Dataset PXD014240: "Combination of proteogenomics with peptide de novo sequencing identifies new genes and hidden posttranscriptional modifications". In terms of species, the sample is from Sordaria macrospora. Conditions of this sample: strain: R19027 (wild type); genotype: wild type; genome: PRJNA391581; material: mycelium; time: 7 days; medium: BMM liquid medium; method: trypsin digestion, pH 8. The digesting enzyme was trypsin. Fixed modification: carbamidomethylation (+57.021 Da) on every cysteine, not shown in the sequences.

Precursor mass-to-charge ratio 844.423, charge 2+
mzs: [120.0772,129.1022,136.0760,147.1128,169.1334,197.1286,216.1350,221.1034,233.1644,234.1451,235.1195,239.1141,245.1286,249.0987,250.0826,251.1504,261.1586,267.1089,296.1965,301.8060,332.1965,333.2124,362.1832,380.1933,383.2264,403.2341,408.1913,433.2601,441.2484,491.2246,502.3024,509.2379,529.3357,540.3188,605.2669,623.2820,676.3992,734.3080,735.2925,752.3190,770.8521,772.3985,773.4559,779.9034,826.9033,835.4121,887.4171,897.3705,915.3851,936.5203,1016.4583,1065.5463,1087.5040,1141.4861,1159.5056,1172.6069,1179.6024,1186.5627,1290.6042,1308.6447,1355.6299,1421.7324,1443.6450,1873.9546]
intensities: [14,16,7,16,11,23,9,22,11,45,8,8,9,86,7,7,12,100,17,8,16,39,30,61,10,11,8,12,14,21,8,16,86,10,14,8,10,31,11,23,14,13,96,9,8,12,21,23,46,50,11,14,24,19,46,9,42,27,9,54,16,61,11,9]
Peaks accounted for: 147.1128 y1 +K | 234.1451 y2 +S | 333.2124 y3 +V | 529.3357 y5 +PV | 676.3992 y6 +F | 773.4559 y7 +P | 936.5203 y8 +Y | 1179.6024 y10 +NE | 1308.6447 y11 +E | 1421.7324 y12 +L | 779.9034 y13++ +H | 267.1089 b2 +EH | 380.1933 b3 +L | 509.2379 b4 +E | 623.2820 b5 +N | 752.3190 b6 +E | 915.3851 b7 +Y | 1159.5056 b9 +PF | 1355.6299 b11 +PV | 129.1022 y1-H2O | 216.1350 y2-H2O | 249.0987 b2-H2O | 362.1832 b3-H2O | 491.2246 b4-H2O | 605.2669 b5-H2O | 734.3080 b6-H2O | 735.2925 b6-NH3 | 897.3705 b7-H2O | 1141.4861 b9-H2O | 239.1141 a2 | 835.4121 parent-H2O++ | 169.1334 internal PV-CO | 197.1286 internal PV | 245.1286 internal PF | 251.1504 internal HL | 296.1965 internal PVV | 383.2264 internal PVVS | 408.1913 internal YPF | 441.2484 internal PFPV | 540.3188 internal PFPVV | 136.0760 imm Y
Likeliest peptide: EHLENEYPFPVVSK
Posterior probability: 99%
Backbone bonds with an ion: 12 of 13
Protein match: guanosine-diphosphatase (SMACR_02571, A0A8S8ZS18)
Location: 220-233
Species: Sordaria macrospora
Stretches of unproven order: P10-V11
Probable co-eluting peptide: FIAAVVAENGSGPNVNK, charge 2, m/z 843.94; its peaks: 261.1586 b2 | 332.1965 b3 | 403.2341 b4 | 502.3024 b5 | 772.3985 y8